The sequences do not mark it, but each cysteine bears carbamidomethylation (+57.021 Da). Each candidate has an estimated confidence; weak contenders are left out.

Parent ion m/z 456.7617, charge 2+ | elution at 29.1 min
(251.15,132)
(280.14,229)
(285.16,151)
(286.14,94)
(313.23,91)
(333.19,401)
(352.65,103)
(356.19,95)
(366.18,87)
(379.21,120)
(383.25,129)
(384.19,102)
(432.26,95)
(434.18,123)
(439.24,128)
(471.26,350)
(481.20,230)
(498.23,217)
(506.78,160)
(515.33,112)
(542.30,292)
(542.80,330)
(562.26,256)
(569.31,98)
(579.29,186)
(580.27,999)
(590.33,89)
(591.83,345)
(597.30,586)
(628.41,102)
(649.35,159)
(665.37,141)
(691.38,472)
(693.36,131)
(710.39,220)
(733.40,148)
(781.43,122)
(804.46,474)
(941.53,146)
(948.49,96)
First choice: GPSAANVIAI
Confidence: 0.99
Mods: none; Formula: C40H69N11O13; Calculated monoisotopic mass: 911.5076 Da; Precursor error: +1.3 ppm; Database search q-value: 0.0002; Measured neutral mass: 911.509 Da
Fragment annotation:
m/z 285.16: int ANV
m/z 366.18: b5-H2O
m/z 384.19: b5
m/z 481.20: b6-NH3
m/z 498.23: b6
m/z 569.31: a7
m/z 579.29: b7-H2O
m/z 580.27: b7-NH3
m/z 597.30: b7
m/z 693.36: b8-NH3
m/z 710.39: b8
m/z 781.43: b9
Likely also present: ADVAAHITGTVWK (3+), giving b3 286.14, y2 333.19, y3 432.26, y5 590.33, y6 691.38, y7 804.46, y8 941.53

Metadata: The proteins had been digested by trypsin. The peptide ions were fragmented by HCD; the mass spectrometer was Orbitrap Exploris 480.